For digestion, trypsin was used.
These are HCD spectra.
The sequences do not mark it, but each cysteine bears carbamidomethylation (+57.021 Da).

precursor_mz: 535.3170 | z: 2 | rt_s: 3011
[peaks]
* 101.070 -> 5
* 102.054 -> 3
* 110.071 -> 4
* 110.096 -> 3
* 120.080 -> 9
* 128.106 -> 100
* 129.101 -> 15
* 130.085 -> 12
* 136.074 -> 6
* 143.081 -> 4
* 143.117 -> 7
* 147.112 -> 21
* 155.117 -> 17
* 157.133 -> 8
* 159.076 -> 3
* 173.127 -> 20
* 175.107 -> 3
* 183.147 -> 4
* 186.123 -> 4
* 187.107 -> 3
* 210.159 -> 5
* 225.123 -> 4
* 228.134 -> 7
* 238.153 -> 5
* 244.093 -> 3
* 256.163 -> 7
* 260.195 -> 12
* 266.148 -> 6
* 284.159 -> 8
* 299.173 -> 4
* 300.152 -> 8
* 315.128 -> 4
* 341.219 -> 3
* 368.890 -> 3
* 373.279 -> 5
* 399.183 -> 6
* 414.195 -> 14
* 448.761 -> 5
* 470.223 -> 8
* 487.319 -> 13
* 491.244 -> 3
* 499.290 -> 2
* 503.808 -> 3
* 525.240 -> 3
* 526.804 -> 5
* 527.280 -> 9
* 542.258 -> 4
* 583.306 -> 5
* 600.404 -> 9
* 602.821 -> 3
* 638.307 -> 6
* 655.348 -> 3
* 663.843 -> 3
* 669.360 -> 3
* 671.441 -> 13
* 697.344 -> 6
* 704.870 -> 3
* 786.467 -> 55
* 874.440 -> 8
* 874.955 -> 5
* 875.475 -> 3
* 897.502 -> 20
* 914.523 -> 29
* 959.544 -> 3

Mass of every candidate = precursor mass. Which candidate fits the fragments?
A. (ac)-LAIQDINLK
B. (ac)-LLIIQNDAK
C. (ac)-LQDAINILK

The answer is C.

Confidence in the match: confident
Labelled peaks: imm Q 101.07; a(1) 128.11; y(1)-H2O 129.10; y(1)-NH3 130.09; y(1) 147.11; int IN 228.13; int QD 244.09; a(2) 256.16; y(2) 260.20; b(2)-H2O 266.15; b(2) 284.16; int DAI 300.15; int QDA 315.13; int INI 341.22; y(3) 373.28; b(3) 399.18; int DAIN 414.20; y(8)-H2O^2 448.76; b(4) 470.22; y(4) 487.32; parent-NH3^2 526.80; b(5) 583.31; y(5) 600.40; y(6) 671.44; b(6) 697.34; y(7) 786.47; y(8)-NH3 897.50; y(8) 914.52